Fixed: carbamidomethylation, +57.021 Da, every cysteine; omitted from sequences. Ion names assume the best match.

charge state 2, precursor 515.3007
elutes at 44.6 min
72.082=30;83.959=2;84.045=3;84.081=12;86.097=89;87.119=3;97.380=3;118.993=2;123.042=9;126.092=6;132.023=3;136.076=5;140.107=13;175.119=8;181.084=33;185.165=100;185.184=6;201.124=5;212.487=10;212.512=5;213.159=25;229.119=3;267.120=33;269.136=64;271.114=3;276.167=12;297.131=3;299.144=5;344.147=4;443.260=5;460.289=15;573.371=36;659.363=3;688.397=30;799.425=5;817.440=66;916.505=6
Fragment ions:
m/z 175.119: y1 +R
m/z 276.167: y2 +T
m/z 460.289: y3 +K(+56.03)
m/z 573.371: y4 +L
m/z 688.397: y5 +D
m/z 817.440: y6 +E
m/z 916.505: y7 +V
m/z 213.159: b2 +LV
m/z 443.260: y3-17
m/z 799.425: y6-18
m/z 185.165: a2
m/z 201.124: int. VE-28
m/z 229.119: int. VE
m/z 344.147: int. VED
m/z 72.082: immonium V
m/z 84.045: immonium E-18
m/z 86.097: immonium L/I
Interpretation: LVEDLK(+56.03)TR (0.90)
Elemental formula: C45H80N12O15 | Explained intensity: 66% | Cleavages seen: 7 of 7 | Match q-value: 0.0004 | Measured neutral mass: 1028.587 Da

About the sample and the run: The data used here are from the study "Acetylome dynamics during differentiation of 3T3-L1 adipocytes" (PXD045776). The sample was sourced from Mus musculus. Sample conditions: strain: 3T3-L1; material: differentiating adipocyte cells; extract: acetyl-lysine peptide immunoaffinity enrichment. Proteins were proteolysed with trypsin. For these measurements the instrument was Q Exactive HF.